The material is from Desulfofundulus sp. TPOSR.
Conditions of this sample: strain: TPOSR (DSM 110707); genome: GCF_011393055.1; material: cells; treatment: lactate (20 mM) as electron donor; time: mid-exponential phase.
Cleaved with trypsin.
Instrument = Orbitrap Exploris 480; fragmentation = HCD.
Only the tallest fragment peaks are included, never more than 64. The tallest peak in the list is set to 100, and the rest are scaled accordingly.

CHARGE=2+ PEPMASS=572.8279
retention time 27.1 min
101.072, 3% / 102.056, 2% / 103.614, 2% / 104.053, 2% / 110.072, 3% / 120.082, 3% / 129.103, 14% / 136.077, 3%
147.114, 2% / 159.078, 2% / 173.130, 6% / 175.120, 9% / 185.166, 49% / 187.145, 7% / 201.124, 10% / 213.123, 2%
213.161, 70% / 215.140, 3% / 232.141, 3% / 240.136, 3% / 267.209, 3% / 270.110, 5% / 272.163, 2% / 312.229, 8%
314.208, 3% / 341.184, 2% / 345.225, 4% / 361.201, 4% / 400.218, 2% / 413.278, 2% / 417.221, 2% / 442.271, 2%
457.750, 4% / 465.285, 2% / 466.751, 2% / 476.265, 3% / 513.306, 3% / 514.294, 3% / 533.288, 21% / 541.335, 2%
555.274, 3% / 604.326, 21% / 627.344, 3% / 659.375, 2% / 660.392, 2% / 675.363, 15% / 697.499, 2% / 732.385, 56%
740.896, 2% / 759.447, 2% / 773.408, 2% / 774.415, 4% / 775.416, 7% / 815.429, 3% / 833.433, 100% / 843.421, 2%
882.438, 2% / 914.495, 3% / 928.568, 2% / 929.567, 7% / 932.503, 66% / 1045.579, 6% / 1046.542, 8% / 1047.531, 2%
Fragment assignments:
y1+ +R: 175.120
y2+ +G: 232.141
y3+ +L: 345.225
y4+ +M: 476.265
y5+ +G: 533.288
y6+ +A: 604.326
y7+ +A: 675.363
y8+ +G: 732.385
y9+ +T: 833.433
y9++: 417.221
y10+ +V: 932.503
y10++: 466.751
y11+ +L: 1045.579
b2+ +VL: 213.161
b3+ +V: 312.229
b4+ +T: 413.278
b6+ +GA: 541.335
y9-H2O+: 815.429
y10-H2O+: 914.495
y10-H2O++: 457.750
y11-H2O++: 514.294
a2+: 185.166
internal-TG: 159.078
internal-VT-CO: 173.130
internal-VT: 201.124
internal-LVT: 314.208
M immonium: 104.053
ID: VLVTGAAGMLGR
Reliability: 90%
Mods: none
Molecular formula: C49H89N15O14S
Monoisotopic mass: 1143.6434 Da
Matched intensity: 79%
Bond coverage: 11 of 11